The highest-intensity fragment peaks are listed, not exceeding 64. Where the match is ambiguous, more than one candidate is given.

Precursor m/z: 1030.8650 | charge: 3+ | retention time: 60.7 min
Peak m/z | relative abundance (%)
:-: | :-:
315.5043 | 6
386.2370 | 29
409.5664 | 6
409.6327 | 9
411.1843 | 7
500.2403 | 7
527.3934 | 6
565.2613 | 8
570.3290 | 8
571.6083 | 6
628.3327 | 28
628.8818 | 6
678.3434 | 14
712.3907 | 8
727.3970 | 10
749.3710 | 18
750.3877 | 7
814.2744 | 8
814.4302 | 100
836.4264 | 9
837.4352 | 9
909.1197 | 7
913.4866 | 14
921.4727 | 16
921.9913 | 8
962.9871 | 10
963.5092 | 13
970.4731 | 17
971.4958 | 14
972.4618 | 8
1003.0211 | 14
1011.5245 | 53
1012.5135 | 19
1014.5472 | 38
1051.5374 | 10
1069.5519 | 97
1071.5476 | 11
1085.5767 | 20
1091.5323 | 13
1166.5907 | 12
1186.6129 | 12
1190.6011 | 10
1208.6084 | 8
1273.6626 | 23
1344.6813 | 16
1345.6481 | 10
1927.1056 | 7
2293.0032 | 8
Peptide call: VGDAVKAAEEVPPPSEGLASTATVPETTPAAK - 90%
Modifications: none
Theoretical neutral mass: 3089.5768 Da
Precursor mass error: -1.2 ppm
Intensity explained: 66%
Bond coverage: 13 of 31
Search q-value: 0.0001
Source protein: Protein CASC3 (Casc3, Q8K3W3)
Residues: 411-442
Organism: Mus musculus
Measured neutral mass: 3089.573 Da
Stretches of unproven order: V1-K6, P13-L18, P25-T28, P29-K32
Assignments: y4 386.2370; int(PPSE) 411.1843; int(PPPSEG) 565.2613; b6 570.3290; y13-H2O++ 628.3327; b8 712.3907; y8 814.4302; y9 913.4866; y20++ 962.9871; b10 970.4731; y21-NH3++ 1003.0211; y21++ 1011.5245; y10 1014.5472; b11-H2O 1051.5374; b11 1069.5519; y11 1085.5767; b12 1166.5907; y12 1186.6129; y13 1273.6626; y14 1344.6813

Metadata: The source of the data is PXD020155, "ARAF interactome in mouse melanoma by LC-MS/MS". Organism(s): Mus musculus. The sample: strain: NRAS-mutated mouse melanoma cells; material: cultured melanoma cells; medium: HAM F-12 with 10% fetal bovine serum; extract: anti-ARAF immunoprecipitation, on-bead tryptic digest. Digestion protease: trypsin. Note that the data were acquired on Q Exactive HF-X with HCD fragmentation.